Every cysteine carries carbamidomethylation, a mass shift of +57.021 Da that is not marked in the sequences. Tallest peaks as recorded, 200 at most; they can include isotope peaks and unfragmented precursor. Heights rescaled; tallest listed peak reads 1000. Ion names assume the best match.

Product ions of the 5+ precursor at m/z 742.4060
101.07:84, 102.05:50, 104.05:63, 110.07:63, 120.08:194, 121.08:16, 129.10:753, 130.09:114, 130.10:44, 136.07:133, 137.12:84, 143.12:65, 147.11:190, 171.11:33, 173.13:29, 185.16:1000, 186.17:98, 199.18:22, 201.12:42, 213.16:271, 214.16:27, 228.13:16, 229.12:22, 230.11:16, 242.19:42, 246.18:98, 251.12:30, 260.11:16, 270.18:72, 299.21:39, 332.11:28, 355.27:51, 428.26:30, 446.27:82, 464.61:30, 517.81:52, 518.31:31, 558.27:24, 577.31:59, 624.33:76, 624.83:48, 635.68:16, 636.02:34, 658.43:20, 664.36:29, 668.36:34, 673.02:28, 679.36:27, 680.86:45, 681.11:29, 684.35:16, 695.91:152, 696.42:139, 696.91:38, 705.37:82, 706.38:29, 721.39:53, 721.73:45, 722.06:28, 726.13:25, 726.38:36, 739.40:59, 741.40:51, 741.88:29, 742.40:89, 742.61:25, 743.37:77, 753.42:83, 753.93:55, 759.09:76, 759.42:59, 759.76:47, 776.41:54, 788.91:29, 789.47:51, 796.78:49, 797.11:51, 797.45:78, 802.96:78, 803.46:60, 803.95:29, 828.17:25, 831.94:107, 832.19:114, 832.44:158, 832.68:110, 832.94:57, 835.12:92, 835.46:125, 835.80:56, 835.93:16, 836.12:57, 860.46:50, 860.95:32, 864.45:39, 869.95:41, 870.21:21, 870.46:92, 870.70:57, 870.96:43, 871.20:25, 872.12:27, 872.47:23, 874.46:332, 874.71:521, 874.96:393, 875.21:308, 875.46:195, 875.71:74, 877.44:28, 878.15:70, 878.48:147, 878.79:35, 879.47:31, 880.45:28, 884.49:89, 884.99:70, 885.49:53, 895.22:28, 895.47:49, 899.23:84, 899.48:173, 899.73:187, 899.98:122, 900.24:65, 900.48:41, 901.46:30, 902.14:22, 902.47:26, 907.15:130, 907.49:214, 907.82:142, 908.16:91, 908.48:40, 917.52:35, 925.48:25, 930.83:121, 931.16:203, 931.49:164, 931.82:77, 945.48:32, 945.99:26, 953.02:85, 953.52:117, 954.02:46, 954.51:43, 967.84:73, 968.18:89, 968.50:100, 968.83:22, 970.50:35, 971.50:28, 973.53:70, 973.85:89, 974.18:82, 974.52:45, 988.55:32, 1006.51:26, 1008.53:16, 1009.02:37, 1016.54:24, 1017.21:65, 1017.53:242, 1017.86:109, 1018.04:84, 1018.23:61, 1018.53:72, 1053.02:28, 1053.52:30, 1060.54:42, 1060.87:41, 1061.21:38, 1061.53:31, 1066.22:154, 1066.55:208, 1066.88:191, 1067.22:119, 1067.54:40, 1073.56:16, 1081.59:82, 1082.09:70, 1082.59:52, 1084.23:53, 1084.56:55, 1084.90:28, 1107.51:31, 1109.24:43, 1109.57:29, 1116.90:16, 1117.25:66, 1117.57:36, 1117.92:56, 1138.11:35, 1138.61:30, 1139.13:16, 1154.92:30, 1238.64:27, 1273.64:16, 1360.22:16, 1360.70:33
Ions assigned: 147.11 y(1), 246.18 y(2), 517.81 y(9)^2, 695.91 y(12)^2, 753.42 y(13)^2, 802.96 y(14)^2, 884.49 y(15)^2, 953.02 y(16)^2, 635.68 y(16)^3, 1017.53 y(17)^2, 1081.59 y(18)^2, 721.39 y(18)^3, 759.09 y(19)^3, 796.78 y(20)^3, 835.12 y(21)^3, 878.15 y(22)^3, 1360.22 y(23)^2, 907.15 y(23)^3, 930.83 y(24)^3, 973.53 y(25)^3, 1017.21 y(26)^3, 1066.22 y(27)^3, 213.16 b(2), 270.18 b(3), 658.43 b(6), 789.47 b(7), 917.52 b(8), 988.55 b(9), 970.50 b(17)^2, 1116.90 b(29)^3, 129.10 y(1)-18, 130.09 y(1)-17, 1008.53 y(17)-18^2, 1009.02 y(17)-17^2, 185.16 a(2), 242.19 a(3), 143.12 int(GL-28), 171.11 int(GL), 201.12 int(DL-28), 229.12 int(DL), 260.11 int(MQ), 299.21 int(GLK), 332.11 int(SED), 355.27 int(LLK), 446.27 int(GLKF), 558.27 int(KEHY), 101.07 Imm-Q, 102.05 Imm-E, 104.05 Imm-M, 110.07 Imm-H, 120.08 Imm-F, 136.07 Imm-Y, 121.08 Imm-F+i, 130.10 y(1)-18+i, 186.17 a(2)+i, 214.16 b(2)+i, 636.02 y(16)^3+i, 696.42 y(12)^2+i, 721.73 y(18)^3+i, 753.93 y(13)^2+i, 759.42 y(19)^3+i, 759.76 y(19)^3+2i, 797.11 y(20)^3+i, 797.45 y(20)^3+2i, 803.46 y(14)^2+i, 803.95 y(14)^2+2i, 835.46 y(21)^3+i, 835.80 y(21)^3+2i, 878.48 y(22)^3+i, 907.49 y(23)^3+i, 907.82 y(23)^3+2i, 908.16 y(23)^3+3i, 931.16 y(24)^3+i, 931.49 y(24)^3+2i, 931.82 y(24)^3+3i, 953.52 y(16)^2+i, 954.02 y(16)^2+2i, 1018.04 y(17)^2+i, 1018.53 y(17)^2+2i, 1066.55 y(27)^3+i, 1066.88 y(27)^3+2i, 1067.22 y(27)^3+3i, 1082.09 y(18)^2+i, 1082.59 y(18)^2+2i
Proposed peptide: LVGLKFMQASEDLLKEHYVDLKDRPFFAGLVK selected as M+1, probability 90%
Modified residues: none | Formula: C173H272N42O46S | Calculated monoisotopic mass: 3705.9957 Da | Intensity explained: 55% | From protein: Nucleoside diphosphate kinase A (NME1, P15531) | Position in protein: 35-66 | Residues the ladder does not order: L1-V2, L4-K5, L21-D23, R24-G29

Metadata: The sample was prepared from Homo sapiens. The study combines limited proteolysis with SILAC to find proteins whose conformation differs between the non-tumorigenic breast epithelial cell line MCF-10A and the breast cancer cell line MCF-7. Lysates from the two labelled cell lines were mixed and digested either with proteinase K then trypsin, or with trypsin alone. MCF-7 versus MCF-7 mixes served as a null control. SILAC-labelled cell lysates mixed, limited proteolysis with proteinase K followed by trypsin (double digestion) or trypsin only (single digestion); bottom-up LC-MS/MS on a Q Exactive, three technical injections per biological replicate. Recorded for this sample: material: cell lysate; method: SILAC, Q Exactive; silac pair: MCF-10A vs MCF-7. Proteolysis was carried out with trypsin. Fragmented by HCD.